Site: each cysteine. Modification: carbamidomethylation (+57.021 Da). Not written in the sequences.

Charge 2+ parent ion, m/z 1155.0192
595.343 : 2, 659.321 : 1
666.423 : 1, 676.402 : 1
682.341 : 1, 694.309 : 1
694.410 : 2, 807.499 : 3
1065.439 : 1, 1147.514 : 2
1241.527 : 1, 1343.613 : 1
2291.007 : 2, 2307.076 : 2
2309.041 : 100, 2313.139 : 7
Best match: FTDTDLLDFGQCVDQNHQR, weak, 60%
Measured neutral mass: 2308.024 Da
Peak annotations: 682.341 y(5), 1241.527 y(10)

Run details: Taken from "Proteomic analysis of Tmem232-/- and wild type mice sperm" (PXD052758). Taxonomy: Mus musculus. Conditions of this sample: material: sperm from caudal epididymis; time: 8 weeks old; multiplexed genotypes: Tmem232 knockout and wild type. The protease here was trypsin. MS instrument: timsTOF Pro. The software merged each recognised isotope cluster into one peak at charge 1.